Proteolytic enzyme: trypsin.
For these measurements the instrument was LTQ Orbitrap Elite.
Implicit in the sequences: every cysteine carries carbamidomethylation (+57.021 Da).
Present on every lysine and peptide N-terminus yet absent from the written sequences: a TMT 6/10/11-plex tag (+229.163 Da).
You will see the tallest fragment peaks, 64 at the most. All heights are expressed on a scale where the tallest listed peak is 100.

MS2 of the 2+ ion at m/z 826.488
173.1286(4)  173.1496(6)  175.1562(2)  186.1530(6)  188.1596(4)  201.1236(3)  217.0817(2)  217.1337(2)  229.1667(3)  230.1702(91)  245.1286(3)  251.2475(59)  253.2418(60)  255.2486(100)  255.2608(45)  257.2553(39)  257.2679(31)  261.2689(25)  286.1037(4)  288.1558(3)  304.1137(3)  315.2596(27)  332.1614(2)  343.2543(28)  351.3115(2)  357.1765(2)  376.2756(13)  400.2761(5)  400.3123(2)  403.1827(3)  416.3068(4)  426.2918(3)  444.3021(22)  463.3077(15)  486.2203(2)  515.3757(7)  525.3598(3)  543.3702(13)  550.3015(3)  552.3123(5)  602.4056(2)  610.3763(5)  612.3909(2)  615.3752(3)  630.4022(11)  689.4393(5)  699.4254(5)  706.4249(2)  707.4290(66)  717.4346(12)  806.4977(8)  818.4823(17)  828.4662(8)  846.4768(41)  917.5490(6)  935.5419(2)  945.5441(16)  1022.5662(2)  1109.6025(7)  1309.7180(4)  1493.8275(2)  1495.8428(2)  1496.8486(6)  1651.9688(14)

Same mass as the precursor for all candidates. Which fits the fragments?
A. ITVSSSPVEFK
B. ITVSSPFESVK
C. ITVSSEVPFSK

Which one? C, ITVSSEVPFSK. The b and y ions that match come to 10 for A, 10 for B and 16 for C.

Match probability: 99%
Ions assigned: 230.1702: tag ion, 286.1037: SSE-H2O internal, 288.1558: TVS internal, 304.1137: SSE internal, 315.2596: a1, 332.1614: PFS internal, 343.2543: b1, 376.2756: y1, 403.1827: VSSE internal, 416.3068: a2, 426.2918: b2-H2O, 444.3021: b2, 463.3077: y2, 515.3757: a3, 525.3598: b3-H2O, 543.3702: b3, 602.4056: a4, 610.3763: y3, 612.3909: b4-H2O, 630.4022: b4, 689.4393: a5, 699.4254: b5-H2O, 707.4290: y4, 717.4346: b5, 806.4977: y5, 818.4823: a6, 828.4662: b6-H2O, 846.4768: b6, 917.5490: a7, 935.5419: y6, 945.5441: b7, 1022.5662: y7, 1109.6025: y8, 1309.7180: y10, 1651.9688: p